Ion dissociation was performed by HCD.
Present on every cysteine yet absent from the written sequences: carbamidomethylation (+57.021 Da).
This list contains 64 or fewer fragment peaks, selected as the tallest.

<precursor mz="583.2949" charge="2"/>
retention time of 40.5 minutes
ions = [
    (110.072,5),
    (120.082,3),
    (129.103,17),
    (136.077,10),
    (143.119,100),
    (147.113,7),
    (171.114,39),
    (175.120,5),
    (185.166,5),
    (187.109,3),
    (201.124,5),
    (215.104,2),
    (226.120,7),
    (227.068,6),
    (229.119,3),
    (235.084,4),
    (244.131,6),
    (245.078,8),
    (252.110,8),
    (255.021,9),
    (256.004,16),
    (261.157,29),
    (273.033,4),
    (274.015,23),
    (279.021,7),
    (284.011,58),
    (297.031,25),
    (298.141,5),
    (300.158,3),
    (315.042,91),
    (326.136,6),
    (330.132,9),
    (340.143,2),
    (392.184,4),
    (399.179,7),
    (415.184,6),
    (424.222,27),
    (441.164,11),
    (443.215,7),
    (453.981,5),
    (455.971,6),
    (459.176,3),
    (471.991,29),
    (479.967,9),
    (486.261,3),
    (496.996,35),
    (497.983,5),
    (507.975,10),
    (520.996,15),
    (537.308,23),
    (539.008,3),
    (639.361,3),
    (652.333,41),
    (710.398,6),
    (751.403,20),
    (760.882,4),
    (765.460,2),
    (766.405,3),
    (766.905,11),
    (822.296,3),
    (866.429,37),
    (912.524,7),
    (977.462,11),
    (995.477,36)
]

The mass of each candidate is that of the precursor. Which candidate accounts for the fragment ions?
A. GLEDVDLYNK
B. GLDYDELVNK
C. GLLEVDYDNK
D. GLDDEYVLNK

A.

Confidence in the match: near certain, 99%
Peak identities: y1 at 147.11, y2 at 261.16, y3 at 424.22, y4 at 537.31, y5 at 652.33, y6 at 751.40, y7 at 866.43, y8 at 995.48, b2 at 171.11, b3 at 300.16, b4 at 415.18, y1-H2O at 129.10, y2-NH3 at 244.13, y8-H2O at 977.46, a2 at 143.12, internal DV-CO at 187.11, internal DL-CO at 201.12, internal DV at 215.10, internal ED-H2O at 227.07, internal DL at 229.12, internal ED at 245.08, internal DVD at 330.13, internal DLY at 392.18, internal DVDL at 443.22, internal EDVD at 459.18, immonium Y at 136.08